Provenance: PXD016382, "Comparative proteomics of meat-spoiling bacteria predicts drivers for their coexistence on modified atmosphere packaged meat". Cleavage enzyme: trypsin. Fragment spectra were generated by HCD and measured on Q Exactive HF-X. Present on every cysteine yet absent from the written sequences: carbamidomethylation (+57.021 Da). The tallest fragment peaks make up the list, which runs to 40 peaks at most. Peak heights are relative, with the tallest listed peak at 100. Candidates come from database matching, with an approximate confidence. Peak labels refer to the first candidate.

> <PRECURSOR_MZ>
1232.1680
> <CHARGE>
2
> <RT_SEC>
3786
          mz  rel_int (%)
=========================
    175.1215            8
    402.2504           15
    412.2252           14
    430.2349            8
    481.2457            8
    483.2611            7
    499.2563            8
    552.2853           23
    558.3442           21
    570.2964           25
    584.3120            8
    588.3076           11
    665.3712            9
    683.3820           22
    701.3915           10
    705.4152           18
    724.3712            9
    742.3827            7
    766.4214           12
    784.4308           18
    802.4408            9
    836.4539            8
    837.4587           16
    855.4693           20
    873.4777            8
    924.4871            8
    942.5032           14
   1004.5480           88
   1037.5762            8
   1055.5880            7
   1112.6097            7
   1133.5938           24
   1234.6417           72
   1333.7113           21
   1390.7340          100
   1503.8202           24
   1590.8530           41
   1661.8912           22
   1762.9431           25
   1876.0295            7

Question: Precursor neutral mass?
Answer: By the relation M = (m/z − 1.00728) × 2, M is 2462.321 Da.

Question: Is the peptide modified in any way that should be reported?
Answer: No modification to report.

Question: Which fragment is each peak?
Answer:
175.1215  y1
402.2504  y3
412.2252  b5-H2O
430.2349  b5
499.2563  b6-H2O
558.3442  y5
570.2964  b7-H2O
588.3076  b7
683.3820  b8-H2O
701.3915  b8
705.4152  y6
784.4308  b9-H2O
802.4408  b9
836.4539  y7
855.4693  b10-H2O
873.4777  b10
942.5032  b11-H2O
1004.5480  y9
1055.5880  b12-H2O
1112.6097  b13-H2O
1133.5938  y10
1234.6417  y11
1333.7113  y12
1390.7340  y13
1503.8202  y14
1590.8530  y15
1661.8912  y16
1762.9431  y17
1876.0295  y18

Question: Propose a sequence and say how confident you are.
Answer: SLAGTSALTASLGVTEPAMFGVNLR (99%)